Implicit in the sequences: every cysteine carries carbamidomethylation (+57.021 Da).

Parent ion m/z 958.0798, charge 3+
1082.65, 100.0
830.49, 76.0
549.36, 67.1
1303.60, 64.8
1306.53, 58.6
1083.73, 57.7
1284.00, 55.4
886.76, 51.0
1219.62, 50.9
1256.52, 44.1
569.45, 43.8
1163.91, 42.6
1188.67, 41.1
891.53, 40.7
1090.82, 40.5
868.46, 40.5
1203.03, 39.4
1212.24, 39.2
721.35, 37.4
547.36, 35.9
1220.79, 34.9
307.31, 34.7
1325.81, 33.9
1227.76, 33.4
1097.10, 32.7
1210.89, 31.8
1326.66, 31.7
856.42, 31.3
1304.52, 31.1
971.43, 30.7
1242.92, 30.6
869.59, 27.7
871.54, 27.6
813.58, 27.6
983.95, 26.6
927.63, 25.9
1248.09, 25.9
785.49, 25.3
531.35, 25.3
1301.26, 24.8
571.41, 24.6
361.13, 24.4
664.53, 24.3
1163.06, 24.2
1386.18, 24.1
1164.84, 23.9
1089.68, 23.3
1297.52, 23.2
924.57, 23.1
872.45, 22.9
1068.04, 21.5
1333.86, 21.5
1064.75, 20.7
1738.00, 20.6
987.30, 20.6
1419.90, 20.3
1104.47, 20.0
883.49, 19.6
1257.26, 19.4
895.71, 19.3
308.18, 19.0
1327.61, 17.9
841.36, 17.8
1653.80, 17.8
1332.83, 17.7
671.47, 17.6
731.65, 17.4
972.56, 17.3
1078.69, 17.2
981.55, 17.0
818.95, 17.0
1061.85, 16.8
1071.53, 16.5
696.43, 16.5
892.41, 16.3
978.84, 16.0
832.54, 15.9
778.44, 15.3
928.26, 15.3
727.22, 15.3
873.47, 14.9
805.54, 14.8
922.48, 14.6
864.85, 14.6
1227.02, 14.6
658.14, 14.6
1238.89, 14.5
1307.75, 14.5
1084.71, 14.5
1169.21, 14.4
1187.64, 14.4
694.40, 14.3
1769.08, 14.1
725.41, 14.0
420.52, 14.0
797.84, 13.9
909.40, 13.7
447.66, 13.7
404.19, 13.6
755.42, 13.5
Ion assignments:
ion	m/z
y2+	307.31
b3+	361.13
y3+	420.52
y4-H2O+	531.35
b5+	547.36
y4+	549.36
y5+	664.53
y6+	721.35
b23+++	856.42
y7+	868.46
y7+ M+1	869.59
b9+	971.43
b9+ M+1	972.56
y8+	981.55
y17++	987.30
y9+	1082.65
y9+ M+1	1083.73
y20++	1163.91
b11+	1188.67
y10+	1219.62
y10+ M+1	1220.79
b22++	1227.02
y22++	1256.52
b23++	1284.00
y23++	1306.53
y11+	1332.83
y24++	1386.18
y12+	1419.90
b15+	1653.80
Leading candidate: TCVADESHAGCDKSLHTLFGDELCK with a sodium ion in place of a proton (+21.982 Da) (unlocalised)
Estimated probability: 0.90
Also possible: none found

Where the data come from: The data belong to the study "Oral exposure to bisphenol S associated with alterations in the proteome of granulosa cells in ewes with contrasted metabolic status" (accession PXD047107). The sample was sourced from Ovis aries. The study examines how chronic oral bisphenol S exposure (0 or 50 µg/kg/day) affects the granulosa cell proteome of ewes on restricted or well-fed diets, in a 2x2 design with 4 pooled biological replicates per group. Granulosa cells lysed in SDS buffer; 50 µg protein run on SDS-PAGE, cut into 4 strips, in-gel reduced, alkylated, trypsin digested, C18 cleaned; nanoLC (C18, 90 min gradient) on LTQ Orbitrap Velos Pro, positive DDA top-20 CID. The sample: strain: Ile-de-France; material: granulosa cells from preovulatory follicles; fraction: gel band 2. Peptides were generated by digestion with trypsin. Data acquired on LTQ Orbitrap Velos. Low-resolution MS/MS; allow 0.5 m/z on fragment masses.